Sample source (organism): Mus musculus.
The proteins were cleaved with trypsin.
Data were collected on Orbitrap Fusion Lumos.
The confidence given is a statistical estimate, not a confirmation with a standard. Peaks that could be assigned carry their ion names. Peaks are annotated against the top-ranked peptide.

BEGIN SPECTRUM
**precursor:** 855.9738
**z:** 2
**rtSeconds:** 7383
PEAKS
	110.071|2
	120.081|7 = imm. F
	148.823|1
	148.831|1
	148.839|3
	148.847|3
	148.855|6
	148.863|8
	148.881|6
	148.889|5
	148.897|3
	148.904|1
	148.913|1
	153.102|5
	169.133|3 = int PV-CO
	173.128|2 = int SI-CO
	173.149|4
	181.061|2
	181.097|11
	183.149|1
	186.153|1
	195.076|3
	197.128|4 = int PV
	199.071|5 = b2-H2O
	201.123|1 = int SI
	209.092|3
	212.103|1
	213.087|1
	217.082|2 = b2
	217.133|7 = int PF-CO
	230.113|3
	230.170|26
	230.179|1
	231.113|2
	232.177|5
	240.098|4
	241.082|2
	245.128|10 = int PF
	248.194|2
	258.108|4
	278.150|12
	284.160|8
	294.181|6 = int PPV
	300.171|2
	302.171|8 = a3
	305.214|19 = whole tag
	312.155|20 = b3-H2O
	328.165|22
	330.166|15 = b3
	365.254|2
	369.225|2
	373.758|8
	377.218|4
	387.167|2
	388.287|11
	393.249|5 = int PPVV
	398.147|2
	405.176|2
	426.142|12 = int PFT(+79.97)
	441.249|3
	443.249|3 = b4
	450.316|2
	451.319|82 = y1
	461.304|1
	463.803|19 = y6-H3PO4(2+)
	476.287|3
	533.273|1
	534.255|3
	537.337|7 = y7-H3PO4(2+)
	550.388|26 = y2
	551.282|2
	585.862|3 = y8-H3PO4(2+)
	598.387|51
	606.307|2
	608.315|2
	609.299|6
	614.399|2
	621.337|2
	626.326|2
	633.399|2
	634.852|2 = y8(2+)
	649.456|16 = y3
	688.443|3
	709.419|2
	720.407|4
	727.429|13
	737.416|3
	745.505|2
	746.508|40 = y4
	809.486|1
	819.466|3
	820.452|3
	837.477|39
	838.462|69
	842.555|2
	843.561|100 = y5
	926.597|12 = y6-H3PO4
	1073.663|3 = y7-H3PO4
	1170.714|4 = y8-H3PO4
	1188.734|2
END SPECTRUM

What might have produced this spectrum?
(+42.01)-SSILPFT(+79.97)PPVVK(+304.21)
Confidence: secure, 99%

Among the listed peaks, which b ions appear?
b2, b3 and b4.

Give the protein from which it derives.
Mothers against decapentaplegic homolog 2 (Smad2, Q62432), residues 2 to 13.